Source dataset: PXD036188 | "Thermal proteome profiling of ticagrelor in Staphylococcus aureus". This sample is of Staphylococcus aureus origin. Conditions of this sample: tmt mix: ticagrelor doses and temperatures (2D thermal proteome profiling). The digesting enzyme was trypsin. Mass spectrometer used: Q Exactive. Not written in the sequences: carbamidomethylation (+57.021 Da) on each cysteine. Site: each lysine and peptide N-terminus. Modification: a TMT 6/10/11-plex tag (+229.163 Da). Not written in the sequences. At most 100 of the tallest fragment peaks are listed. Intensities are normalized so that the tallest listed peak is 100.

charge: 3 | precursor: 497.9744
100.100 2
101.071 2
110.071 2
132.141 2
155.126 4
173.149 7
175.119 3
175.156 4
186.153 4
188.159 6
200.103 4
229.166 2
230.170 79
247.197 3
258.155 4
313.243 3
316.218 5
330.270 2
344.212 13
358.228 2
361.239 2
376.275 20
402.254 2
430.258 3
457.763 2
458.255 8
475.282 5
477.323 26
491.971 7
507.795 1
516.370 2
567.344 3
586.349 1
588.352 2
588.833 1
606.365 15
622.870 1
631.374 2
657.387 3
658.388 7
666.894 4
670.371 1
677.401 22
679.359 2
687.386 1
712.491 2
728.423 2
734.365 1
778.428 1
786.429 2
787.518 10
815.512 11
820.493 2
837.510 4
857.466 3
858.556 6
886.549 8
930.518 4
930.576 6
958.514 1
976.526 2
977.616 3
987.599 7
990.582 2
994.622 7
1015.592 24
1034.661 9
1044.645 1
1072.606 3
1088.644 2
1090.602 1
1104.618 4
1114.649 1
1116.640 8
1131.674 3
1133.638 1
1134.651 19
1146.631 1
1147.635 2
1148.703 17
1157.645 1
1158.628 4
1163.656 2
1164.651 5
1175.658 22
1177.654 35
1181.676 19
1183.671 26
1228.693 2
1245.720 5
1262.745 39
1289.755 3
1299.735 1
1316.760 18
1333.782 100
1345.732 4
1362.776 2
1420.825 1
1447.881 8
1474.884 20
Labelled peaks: 230.170 = tag ion; 316.218 = a1; 344.212 = b1; 376.275 = y1; 430.258 = a2; 458.255 = b2; 477.323 = y2; 491.971 = p-H2O³⁺; 588.352 = y3-H2O; 606.365 = y3; 677.401 = y4; 787.518 = a3; 815.512 = b3; 858.556 = a4; 886.549 = b4; 987.599 = a5; 1015.592 = b5; 1034.661 = y5; 1088.644 = a6; 1116.640 = b6; 1131.674 = y6-NH3; 1148.703 = y6
Rank 1: NNKAETK - confident
Modified residues: only the fixed ones | Formula: C56[13C]12H117N14[15N]3O19 | Calculated monoisotopic mass: 1490.9025 Da | Precursor error: -0.8 ppm | Intensity explained: 38% | Order not fixed by the main ion series: none